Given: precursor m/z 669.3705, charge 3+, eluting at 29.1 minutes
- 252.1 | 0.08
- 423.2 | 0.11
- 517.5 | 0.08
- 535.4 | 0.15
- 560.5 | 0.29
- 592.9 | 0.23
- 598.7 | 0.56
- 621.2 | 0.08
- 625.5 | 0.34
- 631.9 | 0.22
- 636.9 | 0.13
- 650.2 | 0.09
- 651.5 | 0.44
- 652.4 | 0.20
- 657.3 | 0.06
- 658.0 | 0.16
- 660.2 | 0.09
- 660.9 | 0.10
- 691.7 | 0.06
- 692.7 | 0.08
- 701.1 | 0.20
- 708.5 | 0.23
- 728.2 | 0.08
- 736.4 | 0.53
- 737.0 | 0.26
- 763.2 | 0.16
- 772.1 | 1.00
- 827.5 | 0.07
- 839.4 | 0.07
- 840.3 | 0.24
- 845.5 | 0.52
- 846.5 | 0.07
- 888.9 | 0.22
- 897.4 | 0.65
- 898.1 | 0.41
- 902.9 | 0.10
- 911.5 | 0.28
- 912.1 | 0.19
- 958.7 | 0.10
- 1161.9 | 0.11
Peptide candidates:
* LVDK[+8.0142]AAQSNLIHSNK[+8.0142]ADR[+10.0083] (very strong)
Modified residues: a heavy SILAC label on K4, a heavy SILAC label on K15 and a heavy SILAC label on R18 | Formula: C65[13C]18H142N20[15N]8O28 | Precursor mass error: -0.9 ppm | Bond coverage: 12 of 17 | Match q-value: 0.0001 | From protein: Small ribosomal subunit protein bS20 (rpsT, A6QHC8) | Location: 56-73 | Organism: Staphylococcus aureus | Observed mass: 2005.090 Da
Peak labels:
- b5-H2O+, 517.5
- b5+, 535.4
- y15+++, 560.5
- y16+++, 598.7
- y5+, 621.2
- y17+++, 631.9
- y11++, 636.9
- b12++, 650.2
- y12++, 701.1
- y6+, 708.5
- y13++, 736.4
- y14-H2O++, 763.2
- y14++, 772.1
- y7-H2O+, 827.5
- y15++, 840.3
- y7+, 845.5
- y7+ isotope, 846.5
- y16++, 897.4
- b17++, 911.5
- y8+, 958.7
- b11+, 1161.9

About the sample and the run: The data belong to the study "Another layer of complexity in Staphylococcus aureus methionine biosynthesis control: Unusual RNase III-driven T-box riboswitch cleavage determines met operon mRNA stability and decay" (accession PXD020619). Sample from Staphylococcus aureus subsp. aureus str. Newman. Protease used: trypsin. Fragmented by CID. Low-resolution MS/MS; allow 0.5 m/z on fragment masses.